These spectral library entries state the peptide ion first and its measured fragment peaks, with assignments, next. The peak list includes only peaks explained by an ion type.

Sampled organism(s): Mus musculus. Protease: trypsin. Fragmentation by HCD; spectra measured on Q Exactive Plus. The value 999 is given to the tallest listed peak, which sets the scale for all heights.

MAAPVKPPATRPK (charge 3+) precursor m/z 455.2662
766.456 → 999 = y7
129.102 → 970 = y1-H2O
175.090 → 397 = a2
104.053 → 381 = imm(M)
203.085 → 339 = b2
147.113 → 323 = y1
240.133 → 183 = internal AAP
130.086 → 183 = y1-NH3
669.401 → 174 = y6
325.222 → 163 = internal PVK
383.732 → 119 = y7++
274.122 → 118 = b3
894.553 → 101 = y8
447.777 → 82 = y8++
268.165 → 82 = internal APV
Match probability: 0.99

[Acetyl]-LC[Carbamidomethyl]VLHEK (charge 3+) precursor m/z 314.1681
128.107 → 999 = a1
86.097 → 431 = imm(L/I)
232.111 → 388 = internal C[Carbamidomethyl]V-CO
110.071 → 251 = imm(H)
84.081 → 216 = imm(K-NH3)
526.297 → 209 = y4
413.213 → 197 = y3
251.150 → 174 = internal LH
72.081 → 138 = imm(V)
133.043 → 133 = imm(C(cam))
258.144 → 131 = y2-H2O
267.108 → 124 = internal HE
129.102 → 101 = y1-H2O
276.155 → 99 = y2
380.192 → 90 = internal LHE
260.106 → 82 = internal C[Carbamidomethyl]V
147.113 → 73 = y1
130.086 → 67 = y1-NH3
316.133 → 54 = b2
625.365 → 48 = y5
207.112 → 35 = y3++
350.219 → 34 = internal VLH
384.688 → 33 = y6-NH3++
102.055 → 33 = imm(E)
223.155 → 32 = internal LH-CO
239.113 → 27 = internal HE-CO
249.097 → 26 = internal HE-H2O
393.200 → 23 = y6++
84.045 → 20 = imm(E-H2O)
362.181 → 20 = internal LHE-H2O
510.246 → 20 = internal C[Carbamidomethyl]VLH
415.200 → 19 = b3
508.282 → 17 = y4-H2O
263.652 → 16 = y4++
Match probability: 0.90

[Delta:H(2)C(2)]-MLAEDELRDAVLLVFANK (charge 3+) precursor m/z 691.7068
243.153 → 999 = a2
271.148 → 627 = b2
332.192 → 367 = y3
261.156 → 341 = y2
479.258 → 333 = y4
158.063 → 321 = b1
902.487 → 308 = y16++ 13C
578.331 → 300 = y5
901.986 → 164 = y16++
147.113 → 157 = y1
804.488 → 121 = y7
244.128 → 112 = y2-NH3
315.167 → 87 = y3-NH3
342.184 → 81 = b3
Match probability: 0.90